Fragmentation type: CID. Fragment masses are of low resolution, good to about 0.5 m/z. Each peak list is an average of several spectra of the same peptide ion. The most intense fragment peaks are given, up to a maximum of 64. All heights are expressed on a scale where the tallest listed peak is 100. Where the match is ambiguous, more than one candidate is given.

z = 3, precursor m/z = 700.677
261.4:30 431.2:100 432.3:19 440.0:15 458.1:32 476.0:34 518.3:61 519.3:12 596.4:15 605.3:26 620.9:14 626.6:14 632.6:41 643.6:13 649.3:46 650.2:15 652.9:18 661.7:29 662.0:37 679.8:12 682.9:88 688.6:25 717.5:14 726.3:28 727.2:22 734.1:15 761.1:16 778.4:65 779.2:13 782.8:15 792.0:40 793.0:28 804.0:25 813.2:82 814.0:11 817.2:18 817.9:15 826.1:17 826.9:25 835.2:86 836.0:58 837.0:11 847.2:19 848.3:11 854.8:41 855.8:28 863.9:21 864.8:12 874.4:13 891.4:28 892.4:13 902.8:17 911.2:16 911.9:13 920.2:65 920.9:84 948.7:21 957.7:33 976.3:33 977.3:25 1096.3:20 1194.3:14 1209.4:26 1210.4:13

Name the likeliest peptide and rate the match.
VSSTTPSSGEYLLEMSGINK (confidence 99%)

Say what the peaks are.
431.2: y(4); 432.3: y(4) iso1; 458.1: b(10)-H2O 2+ or b(5)-H2O; 518.3: y(5); 519.3: y(5) iso1; 596.4: b(12)-H2O 2+; 605.3: b(12) 2+; 649.3: y(6); 650.2: y(6) iso1; 652.9: b(13)-H2O 2+; 662.0: b(13) 2+; 717.5: b(14)-H2O 2+; 726.3: b(14) 2+; 778.4: y(7); 782.8: b(15)-H2O 2+; 792.0: b(15) 2+; 804.0: y(15)-H2O 2+; 813.2: y(15) 2+; 835.2: b(16) 2+; 863.9: b(17) 2+ or y(16) 2+; 874.4: y(8)-NH3; 891.4: y(8); 892.4: y(8) iso1; 920.9: b(18) 2+; 957.7: y(18) 2+; 1096.3: b(11); 1209.4: b(12); 1210.4: b(12) iso1